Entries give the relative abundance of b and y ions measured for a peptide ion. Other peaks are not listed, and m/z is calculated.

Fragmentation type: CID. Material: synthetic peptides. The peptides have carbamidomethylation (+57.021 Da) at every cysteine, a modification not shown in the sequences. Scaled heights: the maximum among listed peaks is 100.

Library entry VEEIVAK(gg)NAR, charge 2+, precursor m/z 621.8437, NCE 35
229.1183:19 (b(2))
246.1561:5 (y(2))
337.1906:1 (y(5)++)
358.1609:34 (b(3))
360.1990:28 (y(3))
386.7249:5 (y(6)++)
442.2478:1 (b(7)++)
443.2669:17 (y(7)++)
471.2449:31 (b(4))
499.2693:30 (b(8)++)
507.7882:81 (y(8)++)
534.7878:1 (b(9)++)
570.3134:29 (b(5))
572.3094:9 (y(9)++)
602.3369:45 (y(4))
641.3505:11 (b(6))
673.3740:100 (y(5))
772.4424:78 (y(6))
883.4883:17 (b(7))
885.5265:24 (y(7))
997.5313:6 (b(8))
1014.5691:18 (y(8))
1068.5684:10 (b(9))

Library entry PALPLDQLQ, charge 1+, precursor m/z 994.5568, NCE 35
379.2340:4 (b(4))
388.2191:1 (y(3))
492.3181:7 (b(5))
503.2460:3 (y(4))
607.3450:35 (b(6))
616.3301:1 (y(5))
713.3828:100 (y(6))
735.4036:20 (b(7))
826.4669:27 (y(7))
848.4876:60 (b(8))

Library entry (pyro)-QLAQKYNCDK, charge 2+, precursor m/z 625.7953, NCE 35
262.1397:5 (y(2))
296.1605:10 (b(3))
414.1895:5 (y(6)++)
422.1704:14 (y(3))
424.2191:9 (b(4))
478.2187:4 (y(7)++)
513.7373:21 (y(8)++)
536.2133:45 (y(4))
552.3140:4 (b(5))
570.2793:1 (y(9)++)
699.2767:100 (y(5))
715.3774:20 (b(6))
827.3716:59 (y(6))
829.4203:9 (b(7))
955.4302:4 (y(7))
989.4509:2 (b(8))
1026.4673:2 (y(8))
1104.4779:21 (b(9))

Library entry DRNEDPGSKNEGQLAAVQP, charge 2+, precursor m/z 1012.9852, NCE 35
515.2208:12 (b(4))
630.2478:100 (b(5))
770.8530:2 (b(14)++)
783.4359:3 (y(8))
784.3220:3 (b(7))
806.3715:2 (b(15)++)
841.8901:3 (b(16)++)
871.3541:4 (b(8))
877.4212:3 (y(17)++)
891.4243:16 (b(17)++)
912.4785:1 (y(9))
955.4717:76 (y(18)++)
999.4490:3 (b(9))
1113.4919:2 (b(10))
1154.6165:2 (y(11))
1242.5345:4 (b(11))
1395.7227:69 (y(14))
1427.6146:2 (b(13))
1510.7496:2 (y(15))
1540.6986:2 (b(14))
1611.7357:3 (b(15))
1682.7728:1 (b(16))
1781.8413:4 (b(17))

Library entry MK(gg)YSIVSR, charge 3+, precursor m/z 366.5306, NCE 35
175.1190:11 (y(1))
181.1133:26 (y(3)++)
237.6554:8 (y(4)++)
262.1510:50 (y(2))
269.1281:2 (b(3)++)
281.1714:3 (y(5)++)
312.6441:7 (b(4)++)
361.2194:100 (y(3))
374.1856:2 (b(2))
418.7204:17 (b(6)++)
462.2364:3 (b(7)++)
474.3035:9 (y(4))
483.7720:5 (y(7)++)
537.2490:3 (b(3))
561.3355:2 (y(5))
624.2810:11 (b(4))
737.3651:19 (b(5))